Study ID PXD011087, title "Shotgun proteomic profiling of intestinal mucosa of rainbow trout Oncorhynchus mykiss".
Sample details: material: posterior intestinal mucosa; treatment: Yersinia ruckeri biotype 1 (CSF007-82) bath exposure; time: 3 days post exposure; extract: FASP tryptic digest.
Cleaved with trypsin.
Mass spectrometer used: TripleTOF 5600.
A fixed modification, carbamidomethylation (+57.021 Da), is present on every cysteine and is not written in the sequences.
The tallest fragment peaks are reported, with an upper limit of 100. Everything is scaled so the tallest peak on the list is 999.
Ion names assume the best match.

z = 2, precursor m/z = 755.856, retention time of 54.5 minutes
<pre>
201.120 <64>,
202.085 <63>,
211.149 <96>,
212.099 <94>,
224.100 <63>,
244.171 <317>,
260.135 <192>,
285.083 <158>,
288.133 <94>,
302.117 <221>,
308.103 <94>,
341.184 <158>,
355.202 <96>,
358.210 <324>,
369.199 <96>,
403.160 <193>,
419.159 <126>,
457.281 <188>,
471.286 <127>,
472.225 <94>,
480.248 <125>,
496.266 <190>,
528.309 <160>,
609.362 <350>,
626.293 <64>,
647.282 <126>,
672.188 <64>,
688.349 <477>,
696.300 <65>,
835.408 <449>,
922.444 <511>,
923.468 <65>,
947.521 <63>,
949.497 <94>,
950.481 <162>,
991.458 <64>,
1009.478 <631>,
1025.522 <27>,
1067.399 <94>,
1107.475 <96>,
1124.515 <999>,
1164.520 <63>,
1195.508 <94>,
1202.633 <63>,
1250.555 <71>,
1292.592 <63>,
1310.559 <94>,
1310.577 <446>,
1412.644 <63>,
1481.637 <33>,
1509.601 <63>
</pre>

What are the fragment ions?
201.120 b2, 288.133 TW internal, 341.184 y3-NH3, 358.210 y3, 369.199 b3-H2O, 403.160 TWD internal, 457.281 y4, 528.309 y5, 647.282 y11-NH3(2+), 688.349 y6, 835.408 y7, 922.444 y8, 991.458 y9-H2O, 1009.478 y9, 1107.475 y10-NH3, 1124.515 y10, 1292.592 y11-H2O, 1310.577 y11

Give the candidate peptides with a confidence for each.
VTWDSSFCAVNPK - 99%

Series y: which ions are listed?
y3, y4, y5, y6, y7, y8, y9, y10 and y11.